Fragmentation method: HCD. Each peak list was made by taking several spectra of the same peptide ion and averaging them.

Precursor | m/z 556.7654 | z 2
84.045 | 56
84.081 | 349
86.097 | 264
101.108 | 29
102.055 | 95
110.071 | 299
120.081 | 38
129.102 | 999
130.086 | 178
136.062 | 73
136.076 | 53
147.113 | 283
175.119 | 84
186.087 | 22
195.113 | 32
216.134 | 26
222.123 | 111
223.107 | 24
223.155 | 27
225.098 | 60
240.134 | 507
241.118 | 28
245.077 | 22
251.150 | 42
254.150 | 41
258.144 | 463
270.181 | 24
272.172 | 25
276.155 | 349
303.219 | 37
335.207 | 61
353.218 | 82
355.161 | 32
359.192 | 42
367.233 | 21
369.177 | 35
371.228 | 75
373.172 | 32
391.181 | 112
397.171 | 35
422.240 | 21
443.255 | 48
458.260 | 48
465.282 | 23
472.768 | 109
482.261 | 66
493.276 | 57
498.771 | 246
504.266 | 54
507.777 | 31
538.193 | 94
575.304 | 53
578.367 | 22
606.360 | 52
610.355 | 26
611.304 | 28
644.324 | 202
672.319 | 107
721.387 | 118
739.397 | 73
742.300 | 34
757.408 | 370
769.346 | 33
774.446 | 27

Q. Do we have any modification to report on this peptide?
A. Yes, phosphorylation on S4.

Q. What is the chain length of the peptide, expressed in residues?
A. The peptide has 9 residues.

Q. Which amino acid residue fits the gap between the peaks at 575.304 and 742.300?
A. The gap is 166.996, which matches serine (S) with phosphorylation, residue mass 166.998.

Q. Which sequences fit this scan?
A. EKIS(+79.97)ALDEK
Certainty: 0.99
Alternatives: -

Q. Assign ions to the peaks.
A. 84.045 is immonium E-H2O | 84.081 is immonium K-NH3 | 86.097 is immonium L/I | 101.108 is immonium K | 102.055 is a1 | 129.102 is y1-H2O | 130.086 is y1-NH3 | 147.113 is y1 | 240.134 is b2-H2O | 241.118 is b2-NH3 | 245.077 is int. DE | 258.144 is b2 | 276.155 is y2 | 353.218 is b3-H2O | 371.228 is b3 | 373.172 is y3-H2O | 391.181 is y3 | 443.255 is y8-H3PO4++ | 504.266 is y4 | 507.777 is parent-H3PO4++ | 575.304 is y5 | 644.324 is y6-H3PO4 | 739.397 is b7-H3PO4 | 742.300 is y6 | 757.408 is y7-H3PO4